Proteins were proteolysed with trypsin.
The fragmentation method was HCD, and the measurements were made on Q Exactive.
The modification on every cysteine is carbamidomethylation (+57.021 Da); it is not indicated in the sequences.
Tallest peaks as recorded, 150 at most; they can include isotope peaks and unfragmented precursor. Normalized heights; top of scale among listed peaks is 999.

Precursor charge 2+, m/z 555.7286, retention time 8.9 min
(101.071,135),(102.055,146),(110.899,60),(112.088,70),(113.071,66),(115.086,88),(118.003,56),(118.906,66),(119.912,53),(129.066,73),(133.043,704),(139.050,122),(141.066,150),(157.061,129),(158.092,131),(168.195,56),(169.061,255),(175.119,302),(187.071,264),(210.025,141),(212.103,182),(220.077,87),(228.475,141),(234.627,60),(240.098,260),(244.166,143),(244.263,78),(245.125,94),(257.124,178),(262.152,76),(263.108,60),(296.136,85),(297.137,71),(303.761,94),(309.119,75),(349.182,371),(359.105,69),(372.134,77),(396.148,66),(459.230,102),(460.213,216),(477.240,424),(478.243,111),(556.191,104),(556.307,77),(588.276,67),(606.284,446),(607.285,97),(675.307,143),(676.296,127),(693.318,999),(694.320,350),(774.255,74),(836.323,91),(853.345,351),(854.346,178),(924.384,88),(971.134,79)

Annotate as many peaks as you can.
175.12: y1, 262.15: y2, 349.18: y3, 477.24: y4, 606.28: y5, 693.32: y6, 853.35: y7, 924.38: y8, 187.07: b2, 158.09: y1-NH3, 245.13: y2-NH3, 459.23: y4-H2O, 460.21: y4-NH3, 588.28: y5-H2O, 675.31: y6-H2O, 676.30: y6-NH3, 836.32: y7-NH3, 169.06: b2-H2O, 240.10: b3-H2O, 102.06: a1, 129.07: int GA, 101.07: immonium Q, 112.09: immonium R-NH3, 133.04: immonium C(cam), 478.24: y4 13C, 607.29: y5 13C, 694.32: y6 13C, 854.35: y7 13C

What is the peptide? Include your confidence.
EGACSEQSSR
Estimated probability: 0.99

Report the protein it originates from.
ATP synthase subunit gamma, mitochondrial (ATPsyngamma, O01666), residues 243 to 252.

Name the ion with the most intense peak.
Peak m/z 693.318 -> y6: the last 6 residues (SEQSSR), charge 1+.